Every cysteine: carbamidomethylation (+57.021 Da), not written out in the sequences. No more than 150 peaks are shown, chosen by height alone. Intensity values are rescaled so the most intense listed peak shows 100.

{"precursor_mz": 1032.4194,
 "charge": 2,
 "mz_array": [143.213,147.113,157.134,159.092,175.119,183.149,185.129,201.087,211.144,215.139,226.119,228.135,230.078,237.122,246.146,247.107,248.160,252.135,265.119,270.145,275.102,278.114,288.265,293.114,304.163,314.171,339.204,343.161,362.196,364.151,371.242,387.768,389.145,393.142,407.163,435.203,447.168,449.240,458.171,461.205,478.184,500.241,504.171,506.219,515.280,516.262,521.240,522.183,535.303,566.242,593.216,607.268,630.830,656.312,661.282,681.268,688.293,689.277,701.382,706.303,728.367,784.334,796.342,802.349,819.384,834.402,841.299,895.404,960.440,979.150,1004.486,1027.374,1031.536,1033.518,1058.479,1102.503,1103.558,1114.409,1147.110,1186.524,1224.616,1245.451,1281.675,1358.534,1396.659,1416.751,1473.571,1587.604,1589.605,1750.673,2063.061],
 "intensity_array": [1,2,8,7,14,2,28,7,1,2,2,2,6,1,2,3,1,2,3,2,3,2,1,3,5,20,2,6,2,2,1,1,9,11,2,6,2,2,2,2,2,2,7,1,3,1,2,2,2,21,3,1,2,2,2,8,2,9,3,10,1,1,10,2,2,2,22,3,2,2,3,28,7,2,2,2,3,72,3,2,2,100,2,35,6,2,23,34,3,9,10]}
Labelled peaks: a2 = 157.134; immonium W = 159.092; y1 = 175.119; b2 = 185.129; int(AE) = 201.087; int(ND) = 230.078; int(EY-CO) = 265.119; int(EY-H2O) = 275.102; int(YN) = 278.114; int(EY) = 293.114; y2 = 304.163; b3 = 314.171; int(NDI) = 343.161; int(AEY) = 364.151; int(YND) = 393.142; y3 = 435.203; int(EYND) = 522.183; y4 = 566.242; y5 = 681.268; b6-H2O = 688.293; b6-NH3 = 689.277; b6 = 706.303; b7 = 819.384; y6 = 841.299; y7 = 1027.374; y8 = 1114.409; y9 = 1245.451; y10 = 1358.534; y11 = 1473.571; y12 = 1587.604; y13 = 1750.673
Interpretation: IAEYNDIMSWCDMMER (prob. 99%)
Modified residues: only the fixed ones
Mass error: -0.7 ppm
Protein match: Spectrin beta chain (NEMVEDRAFT_v1g165235, A7S1C0)
Residues: 723-738
Organism: Nematostella vectensis
Stretches of unproven order: I1-A2

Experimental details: The biological source of the sample is Nematostella vectensis. The proteins were cleaved with trypsin. Measured on Q Exactive. Multiply charged fragments may be listed at their singly charged m/z, since the data were charge-deconvoluted.